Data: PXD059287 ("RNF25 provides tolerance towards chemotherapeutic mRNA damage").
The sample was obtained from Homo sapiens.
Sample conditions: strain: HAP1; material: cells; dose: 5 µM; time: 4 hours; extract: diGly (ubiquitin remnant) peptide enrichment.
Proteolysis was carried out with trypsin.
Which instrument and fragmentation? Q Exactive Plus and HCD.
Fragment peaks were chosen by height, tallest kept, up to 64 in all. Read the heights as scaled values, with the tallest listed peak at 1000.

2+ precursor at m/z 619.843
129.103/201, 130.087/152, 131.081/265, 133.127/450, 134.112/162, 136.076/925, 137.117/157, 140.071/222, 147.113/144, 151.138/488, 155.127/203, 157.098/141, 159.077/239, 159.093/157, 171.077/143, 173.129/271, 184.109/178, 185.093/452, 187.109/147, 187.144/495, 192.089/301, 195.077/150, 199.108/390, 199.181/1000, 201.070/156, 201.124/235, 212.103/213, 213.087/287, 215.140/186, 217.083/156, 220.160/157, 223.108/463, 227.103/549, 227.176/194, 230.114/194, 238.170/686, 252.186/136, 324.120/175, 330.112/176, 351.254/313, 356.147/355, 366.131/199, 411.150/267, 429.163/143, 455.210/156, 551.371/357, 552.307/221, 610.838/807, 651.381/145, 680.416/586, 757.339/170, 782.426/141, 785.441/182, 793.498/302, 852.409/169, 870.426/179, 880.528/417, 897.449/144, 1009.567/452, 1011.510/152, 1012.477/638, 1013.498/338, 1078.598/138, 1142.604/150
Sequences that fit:
  QTESLESLLSK(+4) (confidence 99%)
PTMs: a SILAC label on K11
Chemical formula: C52H87[2H]4N13O21
Calculated mass: 1237.6704 Da
Explained intensity: 34%
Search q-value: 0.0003
From protein: Cytoskeleton-associated protein 4 (CKAP4, Q07065)
Taxon: Homo sapiens
Order not shown by the fragments: Q1-T2, S7-L8
Fragment annotation: y(1)-H2O 133.127, y(1)-NH3 134.112, y(1) 151.138, b(2)-H2O 212.103, b(2)-NH3 213.087, y(2)-H2O 220.160, b(2) 230.114, y(2) 238.170, y(3) 351.254, b(4)-NH3 429.163, y(5) 551.371, precursor-H2O++ 610.838, y(6) 680.416, b(7)-H2O 757.339, y(7) 793.498, b(8)-H2O 870.426, y(8) 880.528, y(9) 1009.567